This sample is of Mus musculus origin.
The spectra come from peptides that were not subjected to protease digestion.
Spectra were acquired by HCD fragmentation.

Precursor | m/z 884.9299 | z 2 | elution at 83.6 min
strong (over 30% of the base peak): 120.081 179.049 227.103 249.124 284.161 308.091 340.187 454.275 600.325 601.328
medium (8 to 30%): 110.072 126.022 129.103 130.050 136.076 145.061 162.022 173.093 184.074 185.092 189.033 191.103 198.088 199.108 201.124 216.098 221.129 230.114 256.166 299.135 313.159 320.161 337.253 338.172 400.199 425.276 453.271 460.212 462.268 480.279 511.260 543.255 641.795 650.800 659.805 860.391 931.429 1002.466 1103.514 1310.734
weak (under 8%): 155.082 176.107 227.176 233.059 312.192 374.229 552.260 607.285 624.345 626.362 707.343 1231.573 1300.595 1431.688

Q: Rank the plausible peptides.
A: YVHTGSSGAAATQSLFTA (very strong)

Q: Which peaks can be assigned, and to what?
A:
| m/z | ion |
|---|---|
| 110.072 | H immonium |
| 120.081 | F immonium |
| 136.076 | Y immonium |
| 173.093 | y2-H2O+ |
| 191.103 | y2+ |
| 198.088 | internal SGA-H2O |
| 216.098 | internal SGA |
| 320.161 | y3-H2O+ |
| 338.172 | y3+ |
| 400.199 | b3+ |
| 543.255 | b12-H2O++ |
| 552.260 | b12++ |
| 607.285 | b13-H2O++ |
| 650.800 | b14-H2O++ |
| 659.805 | b14++ |
| 707.343 | b15-H2O++ |
| 860.391 | b9+ |
| 931.429 | b10+ |
| 1002.466 | b11+ |
| 1103.514 | b12+ |
| 1231.573 | b13+ |
| 1300.595 | b14-H2O+ |
| 1431.688 | b15+ |

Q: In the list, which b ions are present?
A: b3, b9, b10, b11, b12, b13, b14 and b15.

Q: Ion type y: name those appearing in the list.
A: y2 and y3.

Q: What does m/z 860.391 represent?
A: m/z 860.391 is labelled b9+, which refers to the first 9 residues (YVHTGSSGA), charge 1+.

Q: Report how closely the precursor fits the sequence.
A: Error +1.4 ppm vs. calculated m/z 884.9287.